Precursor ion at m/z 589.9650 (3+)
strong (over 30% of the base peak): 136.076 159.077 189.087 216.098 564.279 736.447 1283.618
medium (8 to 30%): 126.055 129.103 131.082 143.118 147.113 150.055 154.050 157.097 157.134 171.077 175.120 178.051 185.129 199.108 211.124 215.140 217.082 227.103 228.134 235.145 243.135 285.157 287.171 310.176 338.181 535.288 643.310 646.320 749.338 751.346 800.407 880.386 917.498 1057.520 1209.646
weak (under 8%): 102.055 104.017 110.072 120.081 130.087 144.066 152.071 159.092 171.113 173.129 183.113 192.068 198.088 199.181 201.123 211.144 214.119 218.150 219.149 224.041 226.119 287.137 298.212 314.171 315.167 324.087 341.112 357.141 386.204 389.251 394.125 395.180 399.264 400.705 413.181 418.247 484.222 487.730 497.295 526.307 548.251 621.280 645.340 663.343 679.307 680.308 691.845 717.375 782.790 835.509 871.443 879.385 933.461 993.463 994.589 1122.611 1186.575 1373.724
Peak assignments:
  147.113 y1 +K
  310.176 y2 +Y
  535.288 y4 +PQ
  663.343 y5 +Q
  800.407 y6 +H
  400.705 y6^2+
  871.443 y7 +A
  1057.520 y8 +W
  1186.575 y9 +E
  1283.618 y10 +P
  691.845 y11^2+ +V
  159.077 b2 +TG
  216.098 b3 +G
  315.167 b4 +V
  386.204 b5 +A
  129.103 y1-18
  130.087 y1-17
  646.320 y5-17
  198.088 b3-18
  131.082 a2
  287.171 a4
  214.119 int. GGV
  228.134 int. GVA
  285.157 int. GGVA
  395.180 int. WAH
  413.181 int. PEW
  484.222 int. PEWA
  621.280 int. PEWAH
  749.338 int. PEWAHQ
  102.055 Imm-E
  110.072 Imm-H
  136.076 Imm-Y
  159.092 Imm-W
Interpretation: TGGVAVPEWAHQPQYK
Posterior probability: 0.99
Next best: none
Error: -0.5 ppm | Intensity explained: 45% | Bonds covered: 13 of 15 | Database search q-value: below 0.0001 | Source protein: Lactate utilization protein C (lutC, O32259) | Position in protein: 26-41

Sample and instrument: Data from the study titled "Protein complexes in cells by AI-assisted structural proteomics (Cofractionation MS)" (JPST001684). In terms of species, the sample is from Bacillus subtilis subsp. subtilis str. 168. Experimental condition: strain: 168. Peptides were generated by digestion with trypsin. The measurements were made on Q Exactive.